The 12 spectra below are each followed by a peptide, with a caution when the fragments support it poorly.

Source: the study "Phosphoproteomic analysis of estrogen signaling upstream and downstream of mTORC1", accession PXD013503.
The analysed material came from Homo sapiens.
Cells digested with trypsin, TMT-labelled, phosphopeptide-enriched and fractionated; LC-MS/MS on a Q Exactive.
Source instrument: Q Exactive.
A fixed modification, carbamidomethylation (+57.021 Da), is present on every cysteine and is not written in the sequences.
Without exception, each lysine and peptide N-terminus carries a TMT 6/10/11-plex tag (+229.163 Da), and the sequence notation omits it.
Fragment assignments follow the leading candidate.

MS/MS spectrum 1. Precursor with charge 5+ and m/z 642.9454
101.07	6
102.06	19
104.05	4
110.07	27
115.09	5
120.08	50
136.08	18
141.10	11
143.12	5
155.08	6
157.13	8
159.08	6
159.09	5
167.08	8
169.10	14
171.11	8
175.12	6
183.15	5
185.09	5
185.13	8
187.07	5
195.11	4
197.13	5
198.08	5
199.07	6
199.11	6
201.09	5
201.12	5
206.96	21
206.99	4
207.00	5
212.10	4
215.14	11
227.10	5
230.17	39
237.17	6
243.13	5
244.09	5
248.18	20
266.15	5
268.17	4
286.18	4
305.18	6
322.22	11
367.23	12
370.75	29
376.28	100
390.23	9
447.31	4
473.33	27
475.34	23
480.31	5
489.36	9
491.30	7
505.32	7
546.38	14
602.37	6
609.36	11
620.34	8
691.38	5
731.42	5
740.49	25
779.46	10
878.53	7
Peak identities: nothing assigned
Putative IDs: unknown

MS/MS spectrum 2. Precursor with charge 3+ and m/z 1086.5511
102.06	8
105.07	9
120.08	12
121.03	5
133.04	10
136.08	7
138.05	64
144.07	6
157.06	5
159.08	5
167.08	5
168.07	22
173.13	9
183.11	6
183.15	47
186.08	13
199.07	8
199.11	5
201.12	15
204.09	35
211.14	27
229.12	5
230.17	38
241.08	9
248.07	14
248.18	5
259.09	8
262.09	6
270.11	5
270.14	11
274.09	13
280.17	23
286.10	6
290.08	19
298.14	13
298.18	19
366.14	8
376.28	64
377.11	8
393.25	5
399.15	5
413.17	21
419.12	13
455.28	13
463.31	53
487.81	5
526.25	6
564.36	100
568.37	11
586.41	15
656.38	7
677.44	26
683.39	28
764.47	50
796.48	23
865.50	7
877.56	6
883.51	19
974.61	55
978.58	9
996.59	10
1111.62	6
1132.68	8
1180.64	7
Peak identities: nothing assigned
Putative IDs: none found

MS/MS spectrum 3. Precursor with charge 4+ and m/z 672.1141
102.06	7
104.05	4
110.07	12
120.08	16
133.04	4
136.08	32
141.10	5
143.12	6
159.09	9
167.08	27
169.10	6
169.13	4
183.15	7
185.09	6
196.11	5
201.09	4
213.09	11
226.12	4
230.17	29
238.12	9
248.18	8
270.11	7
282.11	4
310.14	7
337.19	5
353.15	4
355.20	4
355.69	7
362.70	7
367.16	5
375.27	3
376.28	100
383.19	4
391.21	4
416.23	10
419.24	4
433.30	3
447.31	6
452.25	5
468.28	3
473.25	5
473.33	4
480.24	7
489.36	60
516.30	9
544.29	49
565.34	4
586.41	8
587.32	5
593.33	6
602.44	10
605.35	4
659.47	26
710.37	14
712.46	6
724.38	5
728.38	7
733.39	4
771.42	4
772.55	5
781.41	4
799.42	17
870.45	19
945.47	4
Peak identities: nothing assigned
Putative IDs: no confident match

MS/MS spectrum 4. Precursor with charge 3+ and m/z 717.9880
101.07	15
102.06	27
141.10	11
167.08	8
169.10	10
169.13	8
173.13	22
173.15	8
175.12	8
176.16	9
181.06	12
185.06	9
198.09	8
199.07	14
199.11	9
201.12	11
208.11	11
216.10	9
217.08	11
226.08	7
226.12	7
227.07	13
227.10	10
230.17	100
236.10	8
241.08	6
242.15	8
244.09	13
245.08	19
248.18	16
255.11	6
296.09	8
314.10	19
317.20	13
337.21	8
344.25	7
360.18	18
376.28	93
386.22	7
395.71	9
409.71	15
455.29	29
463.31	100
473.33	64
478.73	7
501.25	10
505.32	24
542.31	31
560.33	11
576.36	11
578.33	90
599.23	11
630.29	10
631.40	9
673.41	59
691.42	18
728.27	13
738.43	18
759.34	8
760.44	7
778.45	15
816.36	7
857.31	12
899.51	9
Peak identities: nothing assigned
Putative IDs: unknown

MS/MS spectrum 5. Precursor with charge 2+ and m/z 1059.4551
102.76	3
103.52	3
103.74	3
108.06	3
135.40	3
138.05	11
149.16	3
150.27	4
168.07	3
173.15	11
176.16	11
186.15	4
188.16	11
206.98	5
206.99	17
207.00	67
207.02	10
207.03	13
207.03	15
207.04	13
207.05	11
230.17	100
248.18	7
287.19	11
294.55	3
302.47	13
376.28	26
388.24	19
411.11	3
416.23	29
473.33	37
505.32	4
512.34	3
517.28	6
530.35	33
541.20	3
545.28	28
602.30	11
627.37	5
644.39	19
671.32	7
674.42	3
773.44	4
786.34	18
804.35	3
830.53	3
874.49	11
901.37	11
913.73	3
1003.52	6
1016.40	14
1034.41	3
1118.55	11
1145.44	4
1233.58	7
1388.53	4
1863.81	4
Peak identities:
y1 376.28
y2 473.33
y3 530.35
y4 644.39
y5 773.44
y6 874.49
y7 1003.52
y8 1118.55
y9 1233.58
b1 287.19
b2 416.23
b3 545.28
b4 602.30
y3-18 512.34
y4-17 627.37
b5-98 671.32
b6-98 786.34
b7-98 901.37
b8-98 1016.40
b9-98 1145.44
a2 388.24
a3 517.28
tag ion 230.17
Putative IDs:
* GEEGS[Phospho]DDDETENGPK picked at isotope +1 (0.99)
Mods: phosphorylation on S5
Bond coverage: 13 of 14

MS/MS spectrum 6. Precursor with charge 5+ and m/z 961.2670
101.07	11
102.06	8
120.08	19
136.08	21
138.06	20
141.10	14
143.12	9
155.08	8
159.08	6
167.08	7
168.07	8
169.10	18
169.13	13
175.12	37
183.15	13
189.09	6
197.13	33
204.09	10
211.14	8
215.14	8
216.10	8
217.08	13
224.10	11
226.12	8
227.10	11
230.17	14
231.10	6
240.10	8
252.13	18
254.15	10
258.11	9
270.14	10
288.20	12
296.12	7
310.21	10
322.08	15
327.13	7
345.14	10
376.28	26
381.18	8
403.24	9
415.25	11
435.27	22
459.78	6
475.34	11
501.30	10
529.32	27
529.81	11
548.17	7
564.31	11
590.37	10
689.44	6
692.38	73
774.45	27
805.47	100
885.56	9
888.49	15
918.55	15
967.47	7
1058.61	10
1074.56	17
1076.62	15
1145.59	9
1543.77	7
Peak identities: nothing assigned
Putative IDs: none found

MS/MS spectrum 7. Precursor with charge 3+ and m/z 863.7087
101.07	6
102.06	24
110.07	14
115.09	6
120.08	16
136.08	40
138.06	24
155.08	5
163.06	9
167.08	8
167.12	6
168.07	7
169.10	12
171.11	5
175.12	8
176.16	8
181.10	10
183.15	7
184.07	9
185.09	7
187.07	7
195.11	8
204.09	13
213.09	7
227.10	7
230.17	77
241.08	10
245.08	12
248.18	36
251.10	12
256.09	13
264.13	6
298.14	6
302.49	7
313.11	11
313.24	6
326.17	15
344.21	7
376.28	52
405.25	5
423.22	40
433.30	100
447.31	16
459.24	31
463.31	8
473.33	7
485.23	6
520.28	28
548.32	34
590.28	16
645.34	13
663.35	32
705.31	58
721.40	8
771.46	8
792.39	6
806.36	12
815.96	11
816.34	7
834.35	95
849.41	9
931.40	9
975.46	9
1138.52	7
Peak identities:
y1 376.28
y2 433.30
y3 548.32
y4 663.35
y5 792.39
y6 849.41
b1 344.21
b2 459.24
b3 590.28
b4 705.31
b5 834.35
b6 931.40
y4-18 645.34
y8-98 975.46
y9-98 1138.52
b5-18 816.34
a5 806.36
int. PP-28 167.12
int. GE 187.07
int. PP 195.11
int. EP 227.10
int. DE 245.08
int. PLD 326.17
int. PPPL 405.25
int. PPLD 423.22
int. PPPLD 520.28
immonium E 102.06
immonium Y 136.08
tag ion 230.17
Putative IDs:
* NDMDEPPPLDYGS[Phospho]GEDDGK (0.98)
Mods: phosphorylation on S13
Mass error: +0.4 ppm
Bond coverage: 12 of 18

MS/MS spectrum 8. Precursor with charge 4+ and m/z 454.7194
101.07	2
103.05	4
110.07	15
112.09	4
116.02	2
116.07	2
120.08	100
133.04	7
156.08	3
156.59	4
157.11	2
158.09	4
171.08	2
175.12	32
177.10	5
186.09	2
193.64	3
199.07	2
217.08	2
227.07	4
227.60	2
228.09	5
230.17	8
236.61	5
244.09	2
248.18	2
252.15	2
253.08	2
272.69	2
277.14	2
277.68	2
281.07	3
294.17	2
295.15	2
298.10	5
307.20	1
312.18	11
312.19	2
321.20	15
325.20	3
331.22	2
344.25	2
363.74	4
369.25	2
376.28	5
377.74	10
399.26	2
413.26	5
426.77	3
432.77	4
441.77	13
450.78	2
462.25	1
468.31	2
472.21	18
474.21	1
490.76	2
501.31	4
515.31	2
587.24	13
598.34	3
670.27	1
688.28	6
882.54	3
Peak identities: nothing assigned
Putative IDs: unassigned

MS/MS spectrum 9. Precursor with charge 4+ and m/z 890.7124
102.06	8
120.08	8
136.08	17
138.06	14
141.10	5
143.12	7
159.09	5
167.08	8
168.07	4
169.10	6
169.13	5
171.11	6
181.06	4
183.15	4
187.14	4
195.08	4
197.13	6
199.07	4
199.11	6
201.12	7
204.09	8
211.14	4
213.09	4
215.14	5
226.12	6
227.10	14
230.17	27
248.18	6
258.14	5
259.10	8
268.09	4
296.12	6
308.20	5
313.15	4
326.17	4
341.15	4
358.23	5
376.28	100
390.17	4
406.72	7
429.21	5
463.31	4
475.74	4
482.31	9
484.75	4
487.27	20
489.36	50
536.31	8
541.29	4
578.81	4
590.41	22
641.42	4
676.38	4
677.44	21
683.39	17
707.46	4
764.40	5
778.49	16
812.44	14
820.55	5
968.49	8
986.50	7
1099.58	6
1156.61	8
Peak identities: nothing assigned
Putative IDs: not identified

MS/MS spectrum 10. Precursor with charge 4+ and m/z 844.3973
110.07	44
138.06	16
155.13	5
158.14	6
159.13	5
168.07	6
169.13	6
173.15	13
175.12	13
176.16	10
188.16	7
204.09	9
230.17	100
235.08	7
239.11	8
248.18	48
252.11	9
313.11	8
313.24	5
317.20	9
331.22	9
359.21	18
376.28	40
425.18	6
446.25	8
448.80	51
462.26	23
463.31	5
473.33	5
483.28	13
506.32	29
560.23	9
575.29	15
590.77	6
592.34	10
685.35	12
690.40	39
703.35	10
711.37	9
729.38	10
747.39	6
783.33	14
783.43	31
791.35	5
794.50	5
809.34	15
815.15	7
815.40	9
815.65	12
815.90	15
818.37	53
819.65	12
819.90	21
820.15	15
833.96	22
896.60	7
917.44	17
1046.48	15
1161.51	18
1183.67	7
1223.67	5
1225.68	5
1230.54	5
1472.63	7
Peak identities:
y1 376.28
y3 896.60
y3^2+ 448.80
y4^2+ 506.32
y6 1183.67
y6^2+ 592.34
y8^2+ 690.40
y10^2+ 783.43
y11^2+ 833.96
b1 359.21
b2 446.25
b3 575.29
b4 703.35
b5 818.37
b6 917.44
b7 1046.48
b8 1161.51
b9-98 1230.54
b11-98 1472.63
a1 331.22
precursor-98^4+ 819.65
int. HT 239.11
int. NH 252.11
int. HTGE 425.18
immonium H 110.07
tag ion 230.17
precursor-98^4+ isotope 819.90
precursor-98^4+ 2nd isotope 820.15
Putative IDs:
* ESEQDVEDS[Phospho]QNHTGEPVGDDYKK picked at isotope +1 (0.95)
Mods: phosphorylation on S9
Bond coverage: 15 of 22

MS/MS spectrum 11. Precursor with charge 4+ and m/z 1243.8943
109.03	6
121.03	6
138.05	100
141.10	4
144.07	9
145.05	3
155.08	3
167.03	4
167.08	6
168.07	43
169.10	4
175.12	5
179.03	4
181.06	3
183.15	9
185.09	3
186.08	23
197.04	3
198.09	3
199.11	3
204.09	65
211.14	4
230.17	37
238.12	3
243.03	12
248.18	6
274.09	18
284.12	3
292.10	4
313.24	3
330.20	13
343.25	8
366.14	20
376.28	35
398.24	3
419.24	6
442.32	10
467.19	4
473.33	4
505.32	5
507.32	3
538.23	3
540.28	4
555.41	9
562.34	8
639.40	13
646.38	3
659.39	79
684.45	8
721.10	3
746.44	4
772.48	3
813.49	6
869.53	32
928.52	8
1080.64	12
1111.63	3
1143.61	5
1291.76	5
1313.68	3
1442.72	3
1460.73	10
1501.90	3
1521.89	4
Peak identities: nothing assigned
Putative IDs: unknown

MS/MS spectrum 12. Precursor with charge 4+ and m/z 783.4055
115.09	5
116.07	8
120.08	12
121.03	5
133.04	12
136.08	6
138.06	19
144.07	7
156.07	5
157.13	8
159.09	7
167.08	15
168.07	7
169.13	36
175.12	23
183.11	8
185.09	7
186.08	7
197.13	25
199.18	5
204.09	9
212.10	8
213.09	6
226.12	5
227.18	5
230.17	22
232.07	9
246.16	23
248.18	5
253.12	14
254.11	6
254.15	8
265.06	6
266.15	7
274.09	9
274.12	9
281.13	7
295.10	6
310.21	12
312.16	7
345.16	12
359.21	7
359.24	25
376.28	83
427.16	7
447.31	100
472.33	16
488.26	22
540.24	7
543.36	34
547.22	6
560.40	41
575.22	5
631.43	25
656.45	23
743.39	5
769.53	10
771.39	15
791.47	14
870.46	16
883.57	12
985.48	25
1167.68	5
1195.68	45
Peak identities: nothing assigned
Putative IDs: unknown